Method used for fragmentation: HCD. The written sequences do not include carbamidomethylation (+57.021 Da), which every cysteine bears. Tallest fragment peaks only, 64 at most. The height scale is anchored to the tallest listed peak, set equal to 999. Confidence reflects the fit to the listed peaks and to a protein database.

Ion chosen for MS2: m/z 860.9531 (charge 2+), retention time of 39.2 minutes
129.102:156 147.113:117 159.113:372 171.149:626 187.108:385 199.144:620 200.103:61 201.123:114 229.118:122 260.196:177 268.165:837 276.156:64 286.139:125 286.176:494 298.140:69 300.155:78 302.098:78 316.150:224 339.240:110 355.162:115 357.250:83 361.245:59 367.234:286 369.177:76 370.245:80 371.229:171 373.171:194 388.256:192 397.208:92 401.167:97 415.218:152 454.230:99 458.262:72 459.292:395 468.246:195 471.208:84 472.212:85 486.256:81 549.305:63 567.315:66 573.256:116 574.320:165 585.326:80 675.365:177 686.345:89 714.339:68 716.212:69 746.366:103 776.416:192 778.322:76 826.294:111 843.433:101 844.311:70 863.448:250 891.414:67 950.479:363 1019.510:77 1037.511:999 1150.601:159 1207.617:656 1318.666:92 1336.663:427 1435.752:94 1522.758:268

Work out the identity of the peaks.
y1-18 at 129.102, y1 at 147.113, int(VS-28) at 159.113, a2 at 171.149, int(VS) at 187.108, b2 at 199.144, int(AQ) at 200.103, int(LS) at 201.123, int(VE) at 229.118, y2 at 260.196, b3-18 at 268.165, int(VEG) at 286.139, b3 at 286.176, int(SVE-18) at 298.140, int(EGL) at 300.155, int(SVE) at 316.150, b4-18 at 367.234, y3-18 at 370.245, y3-17 at 371.229, int(SVEG) at 373.171, y3 at 388.256, int(VSVE) at 415.218, y4 at 459.292, y5 at 574.320, y6 at 675.365, y7 at 776.416, y8 at 863.448, y9 at 950.479, y10-18 at 1019.510, y10 at 1037.511, y11 at 1150.601, y12 at 1207.617, y13 at 1336.663, y15 at 1522.758

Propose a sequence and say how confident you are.
VVSVEGLSSSTTDAQLK (0.99)